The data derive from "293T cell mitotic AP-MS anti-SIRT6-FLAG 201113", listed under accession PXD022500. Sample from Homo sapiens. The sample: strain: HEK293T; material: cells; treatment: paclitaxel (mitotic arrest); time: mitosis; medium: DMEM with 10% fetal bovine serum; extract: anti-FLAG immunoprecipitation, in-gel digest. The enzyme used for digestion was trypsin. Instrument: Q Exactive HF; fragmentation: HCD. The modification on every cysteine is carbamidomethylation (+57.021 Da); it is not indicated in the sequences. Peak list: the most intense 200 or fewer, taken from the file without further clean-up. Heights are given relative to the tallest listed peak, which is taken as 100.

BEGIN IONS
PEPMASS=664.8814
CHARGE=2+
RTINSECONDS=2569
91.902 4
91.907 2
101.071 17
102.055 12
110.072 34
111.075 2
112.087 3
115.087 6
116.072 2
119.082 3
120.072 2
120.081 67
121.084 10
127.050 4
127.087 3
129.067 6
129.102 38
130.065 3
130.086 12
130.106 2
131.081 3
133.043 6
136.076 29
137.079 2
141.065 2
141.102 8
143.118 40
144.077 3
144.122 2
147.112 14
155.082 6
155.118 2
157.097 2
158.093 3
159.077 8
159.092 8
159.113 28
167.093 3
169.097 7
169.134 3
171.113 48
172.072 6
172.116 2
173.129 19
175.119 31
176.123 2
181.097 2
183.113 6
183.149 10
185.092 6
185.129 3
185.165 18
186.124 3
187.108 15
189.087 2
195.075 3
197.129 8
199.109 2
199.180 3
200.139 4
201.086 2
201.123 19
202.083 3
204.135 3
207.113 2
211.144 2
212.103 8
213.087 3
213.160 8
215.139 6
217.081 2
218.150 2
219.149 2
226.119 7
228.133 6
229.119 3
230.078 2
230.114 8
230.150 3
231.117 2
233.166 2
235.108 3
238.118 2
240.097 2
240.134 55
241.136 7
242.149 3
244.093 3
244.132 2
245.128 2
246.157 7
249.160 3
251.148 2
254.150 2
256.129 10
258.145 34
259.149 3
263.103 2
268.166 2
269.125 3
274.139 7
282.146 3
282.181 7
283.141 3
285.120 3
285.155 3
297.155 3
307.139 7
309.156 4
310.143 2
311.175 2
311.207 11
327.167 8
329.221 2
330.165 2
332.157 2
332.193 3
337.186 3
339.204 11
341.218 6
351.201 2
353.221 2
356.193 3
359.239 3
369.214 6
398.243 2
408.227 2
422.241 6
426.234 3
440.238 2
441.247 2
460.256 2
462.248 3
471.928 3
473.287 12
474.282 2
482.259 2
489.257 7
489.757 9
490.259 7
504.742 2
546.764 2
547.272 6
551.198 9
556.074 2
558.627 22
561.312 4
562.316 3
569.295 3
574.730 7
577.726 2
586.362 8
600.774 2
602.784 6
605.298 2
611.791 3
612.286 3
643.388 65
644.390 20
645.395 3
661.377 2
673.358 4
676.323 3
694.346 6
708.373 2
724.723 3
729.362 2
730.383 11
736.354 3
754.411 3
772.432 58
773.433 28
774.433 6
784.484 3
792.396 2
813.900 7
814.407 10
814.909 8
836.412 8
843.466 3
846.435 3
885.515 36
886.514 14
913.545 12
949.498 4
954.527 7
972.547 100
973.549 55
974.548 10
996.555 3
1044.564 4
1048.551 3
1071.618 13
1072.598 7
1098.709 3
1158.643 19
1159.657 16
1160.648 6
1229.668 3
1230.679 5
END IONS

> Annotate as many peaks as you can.
175.119 -> y(1) +R, 246.157 -> y(2) +A, 359.239 -> y(3) +L, 473.287 -> y(4) +N, 586.362 -> y(5) +L, 643.388 -> y(6) +G, 772.432 -> y(7) +E, 885.515 -> y(8) +L, 972.547 -> y(9) +S, 1071.618 -> y(10) +V, 1158.643 -> y(11) +S, 171.113 -> b(2) +VA, 258.145 -> b(3) +S, 158.093 -> y(1)-NH3, 240.134 -> b(3)-H2O, 339.204 -> b(4)-H2O, 426.234 -> b(5)-H2O, 143.118 -> a(2), 230.150 -> a(3), 131.081 -> int AS-CO, 141.065 -> int AS-H2O, 159.077 -> int AS, 159.113 -> int SV-CO, 169.097 -> int SV-H2O, 173.129 -> int SL-CO, 183.113 -> int SL-H2O, 185.129 -> int LA, 187.108 -> int SV, 200.139 -> int LN-CO, 201.123 -> int SL, 228.133 -> int LN, 256.129 -> int SVS-H2O, 274.139 -> int SVS, 285.155 -> int GLN, 330.165 -> int SLE, 341.218 -> int LNL, 398.243 -> int GLNL, 102.055 -> E immonium, 112.087 -> R-NH3 immonium, 144.122 -> a(2) 13C, 172.116 -> b(2) 13C, 176.123 -> y(1) 13C, 241.136 -> b(3)-H2O 13C, 259.149 -> b(3) 13C, 644.390 -> y(6) 13C, 645.395 -> y(6) 13C2, 773.433 -> y(7) 13C, 774.433 -> y(7) 13C2, 886.514 -> y(8) 13C, 973.549 -> y(9) 13C, 974.548 -> y(9) 13C2

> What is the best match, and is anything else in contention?
* VASVSLEGLNLAR [very strong, 99%]

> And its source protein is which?
Liprin-alpha-2 (PPFIA2, O75334), residues 685 to 697.